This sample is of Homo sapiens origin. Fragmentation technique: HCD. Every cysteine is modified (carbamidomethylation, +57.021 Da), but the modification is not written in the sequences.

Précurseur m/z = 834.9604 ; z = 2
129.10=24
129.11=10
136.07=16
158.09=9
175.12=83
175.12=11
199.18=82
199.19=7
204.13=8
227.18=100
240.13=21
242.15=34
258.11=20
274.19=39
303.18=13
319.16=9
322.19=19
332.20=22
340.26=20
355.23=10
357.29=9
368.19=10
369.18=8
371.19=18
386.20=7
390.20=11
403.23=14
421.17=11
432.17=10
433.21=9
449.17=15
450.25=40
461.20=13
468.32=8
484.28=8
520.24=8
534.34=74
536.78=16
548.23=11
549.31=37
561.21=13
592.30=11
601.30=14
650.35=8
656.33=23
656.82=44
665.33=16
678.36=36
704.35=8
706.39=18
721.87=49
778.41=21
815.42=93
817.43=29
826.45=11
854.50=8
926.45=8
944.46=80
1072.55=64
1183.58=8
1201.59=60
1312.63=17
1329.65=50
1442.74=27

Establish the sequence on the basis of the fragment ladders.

The precursor, m/z 834.9604 with charge state 2+, has neutral mass 1667.906 Da.

Reading the y ions from the C-terminus, with water plus a proton (19.018) as the start:
y1 175.12: +156.10 = R
y2 303.18: +128.06 = Q
y3 450.25: +147.07 = F
y4 549.31: +99.06 = V
y5 678.36: +129.05 = E
y6 815.42: +137.06 = H
y7 944.46: +129.04 = E
y8 1072.55: +128.09 = K
y9 1201.59: +129.04 = E
y10 1329.65: +128.06 = Q
y11 1442.74: +113.09 = L/I
Gap from the last y ion to MH+: 226.17 = maybe L/I + L/I

b ions read from the N-terminal end; the starting point is a proton (1.007):
b2 227.18: +226.17 = maybe L/I + L/I
b3 340.26: +113.08 = L/I
b4 468.32: +128.06 = Q
b ion 854.50: +386.18 = a stretch that the mass alone does not identify

Combined: <gap 226.17>LQEKEHEVFQR. These steps give only the mass of each gap. L is written for L/I.

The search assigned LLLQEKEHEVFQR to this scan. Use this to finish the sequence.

- LL: calculated 226.168, observed 226.17
The whole peptide comes to 1667.900 Da, against 1667.906 measured.

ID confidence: 99%
Peak identities: 158.09 [y1-NH3]; 175.12 [y1]; 199.18 [a2]; 227.18 [b2]; 242.15 [LQ internal]; 258.11 [QE internal]; 303.18 [y2]; 340.26 [b3]; 355.23 [LLQ internal]; 368.19 [QEK-H2O internal]; 371.19 [LQE internal]; 386.20 [QEK internal]; 450.25 [y3]; 468.32 [b4]; 484.28 [LLQE internal]; 536.78 [y8^2+]; 549.31 [y4]; 592.30 [y9-H2O^2+]; 601.30 [y9^2+]; 656.33 [y10-H2O^2+]; 656.82 [y10-NH3^2+]; 665.33 [y10^2+]; 678.36 [y5]; 721.87 [y11^2+]; 778.41 [y12^2+]; 815.42 [y6]; 826.45 [precursor-NH3^2+]; 854.50 [b7]; 926.45 [y7-H2O]; 944.46 [y7]; 1072.55 [y8]; 1183.58 [y9-H2O]; 1201.59 [y9]; 1312.63 [y10-NH3]; 1329.65 [y10]; 1442.74 [y11]